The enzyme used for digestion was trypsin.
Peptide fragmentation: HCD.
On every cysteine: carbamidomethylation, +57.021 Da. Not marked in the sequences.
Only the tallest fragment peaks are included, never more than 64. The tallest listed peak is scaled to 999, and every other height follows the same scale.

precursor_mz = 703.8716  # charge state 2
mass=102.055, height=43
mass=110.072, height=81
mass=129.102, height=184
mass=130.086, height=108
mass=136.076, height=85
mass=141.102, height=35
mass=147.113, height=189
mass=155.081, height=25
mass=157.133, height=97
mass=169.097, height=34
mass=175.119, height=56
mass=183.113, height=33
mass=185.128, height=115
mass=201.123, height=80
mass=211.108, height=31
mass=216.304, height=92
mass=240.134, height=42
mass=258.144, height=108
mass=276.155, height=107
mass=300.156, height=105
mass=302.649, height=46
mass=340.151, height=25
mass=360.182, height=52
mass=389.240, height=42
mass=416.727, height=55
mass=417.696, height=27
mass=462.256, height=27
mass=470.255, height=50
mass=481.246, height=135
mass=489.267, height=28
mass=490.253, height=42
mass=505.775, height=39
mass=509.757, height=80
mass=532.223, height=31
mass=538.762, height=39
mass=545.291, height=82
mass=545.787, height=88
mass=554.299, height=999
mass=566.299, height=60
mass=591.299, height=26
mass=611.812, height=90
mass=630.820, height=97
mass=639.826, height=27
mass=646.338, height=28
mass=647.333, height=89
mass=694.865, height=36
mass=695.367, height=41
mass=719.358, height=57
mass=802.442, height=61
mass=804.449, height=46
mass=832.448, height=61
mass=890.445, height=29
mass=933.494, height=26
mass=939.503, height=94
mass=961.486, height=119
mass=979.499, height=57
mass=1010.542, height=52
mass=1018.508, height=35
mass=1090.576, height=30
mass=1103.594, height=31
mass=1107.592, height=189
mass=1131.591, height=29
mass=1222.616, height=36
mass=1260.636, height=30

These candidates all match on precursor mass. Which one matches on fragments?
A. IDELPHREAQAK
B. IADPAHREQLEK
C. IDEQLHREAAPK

B
Matched b and y ions stand at 4 for A, 23 for B and 4 for C.

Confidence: high
Fragment ions:
imm. E	102.06
imm. H	110.07
y1-H2O	129.10
y1-NH3	130.09
int(PA-CO)	141.10
y1	147.11
a2	157.13
int(PA)	169.10
b2	185.13
y2-H2O	258.14
y2	276.16
b3	300.16
y3	389.24
int(PAHR)	462.26
y7++	470.26
y8++	505.78
b9++	509.76
y9-H2O++	545.29
y9-NH3++	545.79
y9++	554.30
b10++	566.30
int(PAHRE)	591.30
y10++	611.81
b11++	630.82
y5	646.34
y11++	647.33
precursor-H2O++	694.87
precursor-NH3++	695.37
int(PAHREQ)	719.36
y6	802.44
b8	890.45
y7	939.50
y8	1010.54
b9	1018.51
a10	1103.59
y9	1107.59
b10	1131.59
y10	1222.62
b11	1260.64